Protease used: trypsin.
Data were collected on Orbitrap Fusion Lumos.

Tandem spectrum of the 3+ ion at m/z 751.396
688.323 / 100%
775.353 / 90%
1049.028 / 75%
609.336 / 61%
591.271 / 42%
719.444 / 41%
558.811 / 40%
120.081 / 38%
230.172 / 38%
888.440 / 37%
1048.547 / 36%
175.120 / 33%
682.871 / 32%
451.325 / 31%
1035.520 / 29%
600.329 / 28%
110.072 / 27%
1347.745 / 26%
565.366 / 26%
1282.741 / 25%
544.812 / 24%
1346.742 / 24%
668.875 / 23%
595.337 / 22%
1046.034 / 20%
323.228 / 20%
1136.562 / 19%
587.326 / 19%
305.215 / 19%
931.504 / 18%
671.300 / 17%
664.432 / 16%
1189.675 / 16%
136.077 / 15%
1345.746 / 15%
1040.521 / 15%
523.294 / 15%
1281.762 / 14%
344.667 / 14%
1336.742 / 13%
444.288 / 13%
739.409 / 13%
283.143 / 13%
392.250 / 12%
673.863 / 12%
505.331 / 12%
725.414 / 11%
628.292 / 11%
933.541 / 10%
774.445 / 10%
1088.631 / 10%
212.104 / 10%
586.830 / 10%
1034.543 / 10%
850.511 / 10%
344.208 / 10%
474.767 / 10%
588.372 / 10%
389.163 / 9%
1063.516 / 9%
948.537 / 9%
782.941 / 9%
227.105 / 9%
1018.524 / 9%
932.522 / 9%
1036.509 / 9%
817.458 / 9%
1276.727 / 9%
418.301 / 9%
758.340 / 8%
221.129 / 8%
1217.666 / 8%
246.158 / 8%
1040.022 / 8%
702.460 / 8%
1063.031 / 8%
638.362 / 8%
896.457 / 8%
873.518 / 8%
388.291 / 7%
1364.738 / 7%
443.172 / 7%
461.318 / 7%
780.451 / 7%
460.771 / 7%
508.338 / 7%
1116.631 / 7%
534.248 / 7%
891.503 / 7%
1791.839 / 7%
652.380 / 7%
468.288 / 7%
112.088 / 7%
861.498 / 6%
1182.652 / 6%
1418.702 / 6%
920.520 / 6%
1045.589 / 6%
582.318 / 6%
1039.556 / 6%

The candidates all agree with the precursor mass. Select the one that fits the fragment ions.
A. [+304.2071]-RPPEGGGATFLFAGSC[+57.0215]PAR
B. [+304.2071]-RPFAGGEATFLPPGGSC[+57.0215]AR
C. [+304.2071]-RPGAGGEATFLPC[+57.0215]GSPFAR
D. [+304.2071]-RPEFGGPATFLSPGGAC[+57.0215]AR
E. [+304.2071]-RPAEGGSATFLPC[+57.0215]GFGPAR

Choice D ([+304.2071]-RPEFGGPATFLSPGGAC[+57.0215]AR). Looking at matched b and y ions, we get 4 for A, 4 for B, 4 for C, 27 for D and 4 for E.

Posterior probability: 99%
Peak assignments: Imm-R-NH3 at 112.088 | Imm-F at 120.081 | y1+ at 175.120 | internal-GGP at 212.104 | internal-PE at 227.105 | y2+ at 246.158 | internal-GGPA at 283.143 | intact tag at 305.215 | b3++ at 344.208 | y7++ at 344.667 | y3-NH3+ at 389.163 | internal-PGGAC[+57.0215] at 443.172 | b1+ at 461.318 | b6++ at 474.767 | b7++ at 523.294 | y5+ at 534.248 | b8++ at 558.811 | y6+ at 591.271 | b9-H2O++ at 600.329 | b9++ at 609.336 | y7-NH3+ at 671.300 | b10-H2O++ at 673.863 | b10++ at 682.871 | y7+ at 688.323 | b11++ at 739.409 | y8-NH3+ at 758.340 | y8+ at 775.353 | b12++ at 782.941 | b4-NH3+ at 817.458 | y9+ at 888.440 | b5+ at 891.503 | b6-NH3+ at 931.504 | b6+ at 948.537 | y10+ at 1035.520 | b7+ at 1045.589 | b8+ at 1116.631 | y11+ at 1136.562 | a9+ at 1189.675 | b9+ at 1217.666 | a10+ at 1336.742 | b10-H2O+ at 1346.742 | b10-H2O+ isotope at 1347.745 | b10+ at 1364.738 | y15+ at 1418.702 | y18+ at 1791.839